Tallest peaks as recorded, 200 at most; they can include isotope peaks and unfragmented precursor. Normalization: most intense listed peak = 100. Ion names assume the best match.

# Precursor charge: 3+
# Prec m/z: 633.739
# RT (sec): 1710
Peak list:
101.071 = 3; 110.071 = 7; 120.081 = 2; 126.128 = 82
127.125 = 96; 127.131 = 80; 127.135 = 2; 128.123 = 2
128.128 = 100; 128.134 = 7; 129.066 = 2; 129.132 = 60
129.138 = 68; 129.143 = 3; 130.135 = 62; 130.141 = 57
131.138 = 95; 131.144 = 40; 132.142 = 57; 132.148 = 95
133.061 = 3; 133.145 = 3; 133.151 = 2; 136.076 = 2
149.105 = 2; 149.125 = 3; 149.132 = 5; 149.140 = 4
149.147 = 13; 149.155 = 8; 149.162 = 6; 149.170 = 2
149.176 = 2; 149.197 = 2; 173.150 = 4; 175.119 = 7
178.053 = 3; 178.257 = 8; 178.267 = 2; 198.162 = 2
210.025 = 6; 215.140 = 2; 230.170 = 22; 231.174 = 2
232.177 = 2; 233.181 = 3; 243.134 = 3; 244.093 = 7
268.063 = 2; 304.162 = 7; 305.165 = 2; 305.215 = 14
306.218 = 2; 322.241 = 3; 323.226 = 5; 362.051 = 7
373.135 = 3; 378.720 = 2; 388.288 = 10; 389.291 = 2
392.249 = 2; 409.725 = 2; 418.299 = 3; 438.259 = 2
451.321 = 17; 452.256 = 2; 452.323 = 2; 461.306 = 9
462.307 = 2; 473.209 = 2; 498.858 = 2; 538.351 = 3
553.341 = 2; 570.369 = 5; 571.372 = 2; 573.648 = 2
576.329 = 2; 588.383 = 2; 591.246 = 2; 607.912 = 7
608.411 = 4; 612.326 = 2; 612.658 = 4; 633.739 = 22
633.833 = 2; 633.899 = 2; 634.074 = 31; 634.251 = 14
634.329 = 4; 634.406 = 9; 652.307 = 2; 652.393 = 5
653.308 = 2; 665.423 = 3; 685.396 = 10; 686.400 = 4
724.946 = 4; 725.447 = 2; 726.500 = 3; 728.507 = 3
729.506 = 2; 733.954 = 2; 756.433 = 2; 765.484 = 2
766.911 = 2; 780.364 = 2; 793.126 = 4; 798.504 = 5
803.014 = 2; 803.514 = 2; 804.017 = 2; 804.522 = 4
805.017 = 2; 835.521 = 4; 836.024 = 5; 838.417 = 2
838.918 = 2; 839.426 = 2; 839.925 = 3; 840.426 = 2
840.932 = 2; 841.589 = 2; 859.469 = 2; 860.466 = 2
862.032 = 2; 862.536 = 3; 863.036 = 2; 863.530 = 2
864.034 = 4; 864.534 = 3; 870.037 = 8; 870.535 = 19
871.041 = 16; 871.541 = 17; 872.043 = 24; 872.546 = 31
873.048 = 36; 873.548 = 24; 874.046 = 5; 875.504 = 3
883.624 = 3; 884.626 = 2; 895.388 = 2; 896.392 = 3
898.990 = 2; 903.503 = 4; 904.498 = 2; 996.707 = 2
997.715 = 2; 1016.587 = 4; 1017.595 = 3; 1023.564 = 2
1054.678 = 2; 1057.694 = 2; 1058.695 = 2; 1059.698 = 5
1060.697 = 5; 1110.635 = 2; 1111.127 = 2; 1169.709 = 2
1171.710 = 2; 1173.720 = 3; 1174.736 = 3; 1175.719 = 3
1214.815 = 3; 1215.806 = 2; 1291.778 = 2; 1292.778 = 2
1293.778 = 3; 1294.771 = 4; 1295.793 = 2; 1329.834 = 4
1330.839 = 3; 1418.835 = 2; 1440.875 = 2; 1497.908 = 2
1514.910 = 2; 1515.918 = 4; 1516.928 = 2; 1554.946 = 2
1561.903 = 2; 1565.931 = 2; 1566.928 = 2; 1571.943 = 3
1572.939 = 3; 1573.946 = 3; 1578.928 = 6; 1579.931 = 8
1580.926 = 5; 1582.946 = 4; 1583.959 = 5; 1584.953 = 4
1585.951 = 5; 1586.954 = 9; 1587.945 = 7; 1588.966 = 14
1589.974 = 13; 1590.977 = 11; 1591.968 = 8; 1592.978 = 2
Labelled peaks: y_1+ +K(+304.21) (451.321); y_2+ +K(+304.21) (883.624); y_3+ +L (996.707); y_3++ (498.858); y_5+ +AF (1214.815); y_5++ (607.912); y_6+ +D (1329.834); y_6++ (665.423); b_2+ +HK(+304.21) (570.369); b_3+ +D (685.396); b_4+ +A (756.433); b_4++ (378.720); b_5+ +F (903.503); b_5++ (452.256); b_6+ +L (1016.587); b_7++ +K(+304.21) (724.946); b_2-NH3+ (553.341); a_5+ (875.504); precursor+++ (633.739); H immonium (110.071); F immonium (120.081); whole tag (305.215); tag reporter (126.128); tag reporter (127.125); tag reporter (127.131); tag reporter (127.135); tag reporter (128.123); tag reporter (128.128); tag reporter (128.134); tag reporter (129.132); tag reporter (129.138); tag reporter (129.143); tag reporter (130.135); tag reporter (130.141); tag reporter (131.138); tag reporter (131.144); tag reporter (132.142); tag reporter (132.148); tag reporter (133.145); tag reporter (133.151); whole tag isotope (306.218); y_1+ isotope (452.323); b_2+ isotope (571.372); y_5++ isotope (608.411); precursor+++ isotope (634.074); precursor+++ 2nd isotope (634.406); b_3+ isotope (686.400); b_7++ isotope (725.447); y_2+ isotope (884.626); y_3+ isotope (997.715); b_6+ isotope (1017.595); y_6+ isotope (1330.839)
Best match: HK(+304.21)DAFLK(+304.21)K(+304.21) (98%)
Modifications: a TMTpro tag on K2, a TMTpro tag on K7 and a TMTpro tag on K8
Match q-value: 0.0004
Source protein: Dihydrolipoyllysine-residue succinyltransferase component of 2-oxoglutarate dehydrogenase complex, mitochondrial (Dlst, Q9D2G2)
Position in protein: 267-274

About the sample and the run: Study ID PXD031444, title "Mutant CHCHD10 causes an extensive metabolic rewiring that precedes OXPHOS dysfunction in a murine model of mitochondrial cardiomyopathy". The sample is from Mus musculus. Sample conditions: material: heart. Digestion: trypsin. Setup: Orbitrap Fusion Lumos, HCD.